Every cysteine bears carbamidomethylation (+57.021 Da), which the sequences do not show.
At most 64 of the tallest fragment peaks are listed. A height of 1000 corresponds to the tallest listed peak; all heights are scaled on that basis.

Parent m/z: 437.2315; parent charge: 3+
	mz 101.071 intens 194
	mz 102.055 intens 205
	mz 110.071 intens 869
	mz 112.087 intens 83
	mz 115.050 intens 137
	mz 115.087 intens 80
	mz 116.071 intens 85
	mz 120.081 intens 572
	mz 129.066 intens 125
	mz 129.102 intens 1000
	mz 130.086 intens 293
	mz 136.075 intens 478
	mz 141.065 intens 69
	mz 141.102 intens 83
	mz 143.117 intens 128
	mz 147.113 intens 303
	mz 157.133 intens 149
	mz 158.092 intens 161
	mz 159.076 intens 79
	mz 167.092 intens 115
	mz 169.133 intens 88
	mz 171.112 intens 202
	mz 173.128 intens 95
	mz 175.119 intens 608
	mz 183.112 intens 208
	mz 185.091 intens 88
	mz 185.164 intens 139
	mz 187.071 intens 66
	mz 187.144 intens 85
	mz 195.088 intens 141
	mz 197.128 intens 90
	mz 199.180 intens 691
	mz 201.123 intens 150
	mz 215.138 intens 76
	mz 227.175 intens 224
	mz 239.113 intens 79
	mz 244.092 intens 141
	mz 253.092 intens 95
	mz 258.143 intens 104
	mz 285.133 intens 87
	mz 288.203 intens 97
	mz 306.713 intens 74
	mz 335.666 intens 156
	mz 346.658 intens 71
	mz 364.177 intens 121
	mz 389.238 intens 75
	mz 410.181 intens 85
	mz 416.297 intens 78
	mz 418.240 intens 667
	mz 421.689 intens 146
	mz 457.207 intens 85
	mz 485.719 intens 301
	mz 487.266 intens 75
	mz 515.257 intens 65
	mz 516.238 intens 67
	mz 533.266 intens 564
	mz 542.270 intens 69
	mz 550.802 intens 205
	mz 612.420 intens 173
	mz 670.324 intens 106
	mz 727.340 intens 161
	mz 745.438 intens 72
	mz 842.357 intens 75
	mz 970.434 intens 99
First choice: LLIGADGHN[Deamidated]SGVR (secure)
Elemental formula: C55H92N18O19
Calculated monoisotopic mass: 1308.6786 Da
Precursor error: -4.5 ppm
Protein: Ubiquinone biosynthesis monooxygenase COQ6, mitochondrial (COQ6, Q9Y2Z9)
Location: 203-215
Species: Homo sapiens
Observed mass: 1308.673 Da
Stretches of unproven order: S10-V12
Peak labels: 101.071 is int. GA-CO; 110.071 is imm. H; 112.087 is imm. R-NH3; 129.066 is int. GA; 143.117 is int. IG-CO; 158.092 is y(1)-NH3+; 159.076 is int. AD-CO; 167.092 is int. GH-CO; 171.112 is int. IG; 175.119 is y(1)+; 187.071 is int. AD; 195.088 is int. GH; 199.180 is a(2)+; 227.175 is b(2)+; 244.092 is int. GAD; 253.092 is int. HN[Deamidated]; 335.666 is y(6)++; 364.177 is y(7)++; 418.240 is y(4)+; 421.689 is y(8)++; 457.207 is y(9)++; 485.719 is y(10)++; 515.257 is y(5)-H2O+; 516.238 is y(5)-NH3+; 533.266 is y(5)+; 670.324 is y(6)+; 727.340 is y(7)+; 970.434 is y(10)+

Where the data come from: Sample from Homo sapiens. Breast tumor biopsy proteomes were interpreted against reference proteome profiles of primary mammary fibroblasts (quiescent, TGFβ- or IL-1β-treated) and of a breast carcinoma cell line. This dataset holds the reference profile of untreated ZR-75-1 breast cancer cells, cytoplasmic fraction, analysed by label-free shotgun proteomics. Sample details: strain: ZR-75-1; material: cultured breast cancer cells; health: breast carcinoma cell line; method: label-free LC-MS/MS, Q Exactive. Digestion was done with trypsin. These are HCD spectra.